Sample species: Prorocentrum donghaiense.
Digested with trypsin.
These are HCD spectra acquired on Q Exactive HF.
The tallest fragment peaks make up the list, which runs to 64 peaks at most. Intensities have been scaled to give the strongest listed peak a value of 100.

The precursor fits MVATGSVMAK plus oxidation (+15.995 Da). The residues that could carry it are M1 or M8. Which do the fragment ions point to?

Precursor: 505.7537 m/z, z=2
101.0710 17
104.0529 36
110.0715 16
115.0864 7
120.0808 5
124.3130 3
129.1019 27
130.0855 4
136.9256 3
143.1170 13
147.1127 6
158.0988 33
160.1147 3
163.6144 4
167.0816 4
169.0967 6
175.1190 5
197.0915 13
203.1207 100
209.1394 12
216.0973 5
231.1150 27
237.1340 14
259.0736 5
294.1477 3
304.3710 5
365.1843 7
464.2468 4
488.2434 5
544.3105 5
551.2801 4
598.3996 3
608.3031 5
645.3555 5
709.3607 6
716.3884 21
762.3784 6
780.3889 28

The site is M8, that is, MVATGSVM(+15.99)AK. Take b_2 at 231.1150, y_3 at 365.1843 and y_8 at 780.3889: this evidence fits M8 and not M1.

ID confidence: confident, 99%
Fragment matches: {"203.1207": "a_2", "104.0529": "imm. M", "780.3889": "y_8", "129.1019": "y_1-H2O", "231.1150": "b_2", "716.3884": "y_8-CH4SO", "365.1843": "y_3", "147.1127": "y_1", "762.3784": "y_8-H2O", "709.3607": "y_7", "645.3555": "y_7-CH4SO", "608.3031": "y_6", "544.3105": "y_6-CH4SO", "130.0855": "y_1-NH3", "464.2468": "y_4", "551.2801": "y_5"}